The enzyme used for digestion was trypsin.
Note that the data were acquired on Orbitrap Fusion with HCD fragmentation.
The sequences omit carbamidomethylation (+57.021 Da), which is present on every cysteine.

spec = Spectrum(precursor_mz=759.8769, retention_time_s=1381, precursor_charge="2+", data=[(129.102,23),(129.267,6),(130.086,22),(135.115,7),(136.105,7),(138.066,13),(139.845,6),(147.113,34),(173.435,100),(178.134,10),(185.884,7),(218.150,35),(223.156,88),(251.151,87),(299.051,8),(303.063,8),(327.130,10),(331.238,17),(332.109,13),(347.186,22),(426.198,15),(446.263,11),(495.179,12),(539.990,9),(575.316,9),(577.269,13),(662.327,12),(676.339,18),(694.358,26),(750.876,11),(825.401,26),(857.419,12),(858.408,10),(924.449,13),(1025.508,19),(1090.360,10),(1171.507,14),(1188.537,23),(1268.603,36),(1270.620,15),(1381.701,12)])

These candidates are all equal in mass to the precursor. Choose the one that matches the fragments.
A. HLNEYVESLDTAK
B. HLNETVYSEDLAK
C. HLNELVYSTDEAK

B

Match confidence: 99%
Peak assignments: 147.11 = y1, 218.15 = y2, 331.24 = y3, 446.26 = y4, 662.33 = y6, 825.40 = y7, 924.45 = y8, 1025.51 = y9, 1268.60 = y11, 1381.70 = y12, 251.15 = b2, 694.36 = b6, 857.42 = b7, 1188.54 = b10, 129.10 = y1-H2O, 130.09 = y1-NH3, 347.19 = b3-H2O, 577.27 = b5-H2O, 676.34 = b6-H2O, 1171.51 = b10-NH3, 223.16 = a2, 750.88 = precursor-H2O^2+, 332.11 = internal SED